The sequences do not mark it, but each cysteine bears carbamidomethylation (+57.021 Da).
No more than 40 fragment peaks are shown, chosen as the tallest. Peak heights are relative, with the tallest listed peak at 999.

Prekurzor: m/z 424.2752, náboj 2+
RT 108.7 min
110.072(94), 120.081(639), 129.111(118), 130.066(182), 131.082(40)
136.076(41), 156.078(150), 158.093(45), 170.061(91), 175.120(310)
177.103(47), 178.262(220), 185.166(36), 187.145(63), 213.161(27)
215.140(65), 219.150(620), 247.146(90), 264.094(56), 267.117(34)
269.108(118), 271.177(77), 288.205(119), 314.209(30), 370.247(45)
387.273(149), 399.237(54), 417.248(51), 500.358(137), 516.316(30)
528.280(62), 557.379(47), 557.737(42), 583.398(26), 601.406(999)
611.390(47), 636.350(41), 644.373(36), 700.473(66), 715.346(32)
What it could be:
1. FVTIVLR 0.99
Modified residues: none
Explained intensity: 68%
Protein match: Hypothetical conserved protein (RHE_CH02550, Q2K762)
Protein's organism: Rhizobium etli
Order not shown by the fragments: none
Peak annotations:
110.072(94) none, 120.081(639) immonium F, 129.111(118) none, 130.066(182) none, 131.082(40) none
136.076(41) none, 156.078(150) none, 158.093(45) y1-NH3+, 170.061(91) none, 175.120(310) y1+
177.103(47) none, 178.262(220) none, 185.166(36) internal IV-CO, 187.145(63) internal TI-CO, 213.161(27) internal IV
215.140(65) internal TI, 219.150(620) a2+, 247.146(90) b2+, 264.094(56) none, 267.117(34) none
269.108(118) none, 271.177(77) y2-NH3+, 288.205(119) y2+, 314.209(30) internal VTI, 370.247(45) y3-NH3+
387.273(149) y3+, 399.237(54) none, 417.248(51) none, 500.358(137) y4+, 516.316(30) none
528.280(62) none, 557.379(47) none, 557.737(42) none, 583.398(26) y5-H2O+, 601.406(999) y5+
611.390(47) none, 636.350(41) none, 644.373(36) none, 700.473(66) y6+, 715.346(32) none

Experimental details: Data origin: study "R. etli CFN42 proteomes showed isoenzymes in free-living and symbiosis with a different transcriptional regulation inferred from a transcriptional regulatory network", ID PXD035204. The material is from Rhizobium etli CFN 42. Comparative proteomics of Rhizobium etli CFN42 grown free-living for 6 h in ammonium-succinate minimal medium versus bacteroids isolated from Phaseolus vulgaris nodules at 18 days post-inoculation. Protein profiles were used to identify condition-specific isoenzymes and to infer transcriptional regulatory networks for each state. Conditions of this sample: strain: CFN42; material: bacteroids from root nodules; setting: symbiosis with Phaseolus vulgaris; time: 18 days post-inoculation. The proteins underwent trypsin digestion. The instrument was LTQ, and the fragmentation method was HCD.